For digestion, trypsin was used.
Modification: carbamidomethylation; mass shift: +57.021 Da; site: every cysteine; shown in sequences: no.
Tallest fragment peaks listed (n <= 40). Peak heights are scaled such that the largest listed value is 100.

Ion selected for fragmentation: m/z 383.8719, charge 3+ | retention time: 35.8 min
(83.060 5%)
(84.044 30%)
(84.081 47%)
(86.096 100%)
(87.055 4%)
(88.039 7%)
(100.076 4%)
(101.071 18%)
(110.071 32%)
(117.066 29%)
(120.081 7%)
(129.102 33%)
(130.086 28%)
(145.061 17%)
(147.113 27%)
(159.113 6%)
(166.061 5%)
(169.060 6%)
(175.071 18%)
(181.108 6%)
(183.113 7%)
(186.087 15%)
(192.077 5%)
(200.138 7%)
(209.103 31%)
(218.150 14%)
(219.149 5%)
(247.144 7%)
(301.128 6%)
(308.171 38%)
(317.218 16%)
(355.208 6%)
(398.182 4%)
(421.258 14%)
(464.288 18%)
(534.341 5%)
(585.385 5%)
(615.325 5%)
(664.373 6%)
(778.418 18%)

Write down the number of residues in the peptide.
The peptide has 10 residues.

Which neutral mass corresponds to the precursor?
Take the m/z, subtract 1.00728, multiply what remains by 3, and you get 1148.594 Da.

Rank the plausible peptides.
SGQVNFRVDK
Confidence: 0.99

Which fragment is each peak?
84.081 → Imm-K-NH3
129.102 → y1-H2O+
84.044 → Imm-Q-NH3
117.066 → a2+
130.086 → y1-NH3+
147.113 → y1+
101.071 → Imm-Q
778.418 → y6+
145.061 → b2+
88.039 → Imm-D
120.081 → Imm-F
181.108 → y3++
664.373 → y5+
87.055 → Imm-N
Looks chimeric with: AHVILPYHAK (3+), giving b2+ 209.103, y2+ 218.150, b3+ 308.171, y3+ 355.208, b4+ 421.258, b5+ 534.341, y5+ 615.325